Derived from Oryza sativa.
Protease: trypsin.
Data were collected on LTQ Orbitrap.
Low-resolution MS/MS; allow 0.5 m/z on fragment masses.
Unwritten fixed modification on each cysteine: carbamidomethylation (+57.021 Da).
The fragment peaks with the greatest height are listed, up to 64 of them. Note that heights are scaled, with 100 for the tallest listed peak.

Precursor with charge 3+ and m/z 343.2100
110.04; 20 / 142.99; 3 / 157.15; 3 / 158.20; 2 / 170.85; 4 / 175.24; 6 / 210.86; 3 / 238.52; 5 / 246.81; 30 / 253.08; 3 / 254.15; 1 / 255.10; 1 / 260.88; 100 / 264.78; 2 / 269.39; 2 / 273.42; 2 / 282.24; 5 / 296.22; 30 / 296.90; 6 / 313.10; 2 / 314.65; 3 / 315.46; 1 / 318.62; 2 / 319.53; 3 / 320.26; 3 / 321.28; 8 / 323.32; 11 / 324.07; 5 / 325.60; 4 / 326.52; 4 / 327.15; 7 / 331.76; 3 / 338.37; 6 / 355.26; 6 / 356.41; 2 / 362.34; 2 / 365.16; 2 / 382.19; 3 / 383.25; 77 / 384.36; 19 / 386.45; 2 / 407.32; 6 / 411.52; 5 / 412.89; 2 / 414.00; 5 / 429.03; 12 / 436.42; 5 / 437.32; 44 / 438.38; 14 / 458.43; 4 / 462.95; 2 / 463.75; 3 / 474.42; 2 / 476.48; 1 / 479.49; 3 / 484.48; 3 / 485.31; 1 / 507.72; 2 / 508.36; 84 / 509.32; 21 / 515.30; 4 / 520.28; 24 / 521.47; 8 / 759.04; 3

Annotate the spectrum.
m/z 175.24: y1 +R
m/z 338.37: y2 +Y
m/z 437.32: y3 +V
m/z 508.36: y4 +A
m/z 323.32: y5++ +H
m/z 436.42: y7++ +LL
m/z 383.25: b3 +RLL
m/z 520.28: b4 +H
m/z 260.88: b4++
m/z 296.22: b5++ +A
m/z 157.15: y1-H2O
m/z 320.26: y2-H2O
m/z 355.26: a3
m/z 110.04: immonium H
m/z 384.36: b3 13C
m/z 438.38: y3 13C
m/z 509.32: y4 13C
m/z 521.47: b4 13C

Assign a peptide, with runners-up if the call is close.
1) RLLHAVYR [confident]

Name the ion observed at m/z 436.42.
The ion y7++ gives the peak at m/z 436.42; it corresponds to the last 7 residues (LLHAVYR), charge 2+.

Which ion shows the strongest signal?
m/z 260.88 is labelled b4++, which refers to the first 4 residues (RLLH), charge 2+.

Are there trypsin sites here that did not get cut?
The enzyme failed to cut after R1, giving a count of 1.

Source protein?
Lactoylglutathione lyase (GLYI-11, Q948T6), residues 24 to 31; it is shared, with other genes numbering 2.